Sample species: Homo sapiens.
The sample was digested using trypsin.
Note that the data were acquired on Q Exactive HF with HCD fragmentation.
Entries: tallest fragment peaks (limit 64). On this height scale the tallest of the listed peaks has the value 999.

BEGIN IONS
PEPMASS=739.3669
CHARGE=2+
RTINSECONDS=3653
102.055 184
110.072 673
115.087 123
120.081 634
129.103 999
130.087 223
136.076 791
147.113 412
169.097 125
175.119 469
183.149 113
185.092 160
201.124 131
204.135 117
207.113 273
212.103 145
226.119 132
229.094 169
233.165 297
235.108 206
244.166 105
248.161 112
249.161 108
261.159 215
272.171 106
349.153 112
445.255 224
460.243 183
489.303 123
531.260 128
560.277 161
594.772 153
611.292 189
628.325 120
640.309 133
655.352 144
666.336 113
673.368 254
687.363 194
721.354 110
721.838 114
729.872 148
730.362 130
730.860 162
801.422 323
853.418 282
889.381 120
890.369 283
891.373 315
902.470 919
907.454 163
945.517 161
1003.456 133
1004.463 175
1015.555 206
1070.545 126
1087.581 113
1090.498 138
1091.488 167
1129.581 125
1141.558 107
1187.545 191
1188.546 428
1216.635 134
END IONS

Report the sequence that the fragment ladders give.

Precursor neutral mass is 1476.719 Da (m/z 739.3669, charge state 2+).

y ladder as read from the C-terminus, with water plus a proton (19.018) as the base:
y1 175.119: +156.101 = R
y 445.255: +270.136 = a gap that fits N + R (order open)
y 560.277: +115.022 = D
y 673.368: +113.091 = L/I
y 801.422: +128.054 = Q
y 902.470: +101.048 = T
y 1015.555: +113.085 = L/I
y 1129.581: +114.026 = N
Going from the last y ion to the whole peptide (MH+): 348.15 = a gap of unknown composition

Starting from a proton (1.007), the b series reads from the N-terminus:
b2 235.108: +234.101 = a gap that fits A + Y, or F + S, or H + P (order open)
b3 349.153: +114.045 = N

Putting the steps together: <gap 234.101>NNLTQLD<gap 270.136>R. This is not a full sequence. Any L could be I.

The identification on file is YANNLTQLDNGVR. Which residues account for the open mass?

The gap of 234.101 is YA, calculated 234.100.
The gap of 270.136 is NGV, calculated 270.133.
Whole peptide: calculated 1476.732 Da, measured 1476.719.

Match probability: 0.90
Annotation: {"y1": 175.119, "y4": 445.255, "y5": 560.277, "y6": 673.368, "y7": 801.422, "y8": 902.470, "y9": 1015.555, "y10": 1129.581, "b2": 235.108, "b3": 349.153, "y6-18": 655.352, "b11-17": 1187.545, "a2": 207.113, "parent-18^2+": 730.362, "parent-17^2+": 730.860, "immonium Y": 136.076}